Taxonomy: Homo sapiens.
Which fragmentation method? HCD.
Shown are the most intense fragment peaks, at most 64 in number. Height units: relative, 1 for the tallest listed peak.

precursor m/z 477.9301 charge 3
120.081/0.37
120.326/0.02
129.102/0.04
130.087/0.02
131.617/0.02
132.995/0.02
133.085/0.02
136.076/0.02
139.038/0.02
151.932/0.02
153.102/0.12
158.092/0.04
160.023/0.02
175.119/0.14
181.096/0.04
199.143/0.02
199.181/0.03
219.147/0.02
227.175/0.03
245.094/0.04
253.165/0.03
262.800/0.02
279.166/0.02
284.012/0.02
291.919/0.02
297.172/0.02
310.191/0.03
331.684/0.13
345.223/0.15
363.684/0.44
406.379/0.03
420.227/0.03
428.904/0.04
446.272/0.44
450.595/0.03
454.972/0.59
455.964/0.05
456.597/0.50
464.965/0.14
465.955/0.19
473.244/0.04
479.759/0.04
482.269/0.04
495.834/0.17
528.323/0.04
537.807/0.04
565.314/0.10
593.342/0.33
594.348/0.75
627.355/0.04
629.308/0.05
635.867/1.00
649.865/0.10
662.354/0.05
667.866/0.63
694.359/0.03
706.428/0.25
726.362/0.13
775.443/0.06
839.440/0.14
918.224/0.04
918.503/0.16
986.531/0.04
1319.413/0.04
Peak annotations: immonium F (120.081) | y1-NH3 (158.092) | y1 (175.119) | b2-CH4SO (181.096) | b2 (245.094) | y5^2+ (297.172) | y3 (345.223) | b6^2+ (363.684) | b7^2+ (420.227) | y4 (446.272) | precursor-CH4SO^3+ (456.597) | internal LRPD (482.269) | y9^2+ (537.807) | y5 (593.342) | y10^2+ (594.348) | y11-CH4SO^2+ (635.867) | y11^2+ (667.866) | y6 (706.428) | b6 (726.362) | b7-CH4SO (775.443) | b7 (839.440) | y8 (918.503)
Proposed sequence: PM(+15.99)LRPDIFTGLR
Reliability: 99%
Other possibilities: none
Mods: oxidation on M2 | From protein: Fidgetin-like protein 1 (FIGNL1, Q6PIW4) | Protein positions: 420-431 | Observed mass: 1430.768 Da | Order not fixed by the main ion series: P5-D6, G10-L11